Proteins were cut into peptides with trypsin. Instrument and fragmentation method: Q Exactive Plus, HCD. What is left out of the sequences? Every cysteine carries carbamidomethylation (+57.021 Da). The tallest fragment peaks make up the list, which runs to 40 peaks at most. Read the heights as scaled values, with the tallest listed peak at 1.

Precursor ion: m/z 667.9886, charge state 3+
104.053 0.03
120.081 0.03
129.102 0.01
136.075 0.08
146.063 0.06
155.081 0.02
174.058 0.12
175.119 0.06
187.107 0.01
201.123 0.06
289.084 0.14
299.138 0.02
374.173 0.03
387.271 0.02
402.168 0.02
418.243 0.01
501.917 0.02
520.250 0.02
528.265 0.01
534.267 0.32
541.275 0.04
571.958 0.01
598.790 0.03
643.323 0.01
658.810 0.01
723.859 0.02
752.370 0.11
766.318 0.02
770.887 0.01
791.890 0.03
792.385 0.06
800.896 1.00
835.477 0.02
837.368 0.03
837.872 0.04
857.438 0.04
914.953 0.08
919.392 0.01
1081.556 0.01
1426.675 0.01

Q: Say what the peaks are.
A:
y1 +R: 175.119
y3 +LV: 387.271
y6 +RYE: 835.477
y6++: 418.243
y8++ +MD: 541.275
y9++ +D: 598.790
y11++ +LH: 723.859
y12++ +G: 752.370
y13++ +P: 800.896
y13+++: 534.267
y14++ +I: 857.438
y14+++: 571.958
y15++ +D: 914.953
b1 +[+42.0106]-M: 174.058
b2 +D: 289.084
b3 +I: 402.168
y10-NH3++: 658.810
y13-H2O++: 791.890
y13-NH3++: 792.385
a1: 146.063
a3: 374.173
int(PG): 155.081
int(PGLHD): 520.250
M immonium: 104.053
Y immonium: 136.075

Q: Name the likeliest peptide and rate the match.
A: [+42.0106]-MDIPGLHDMDRYELVR, probability 99%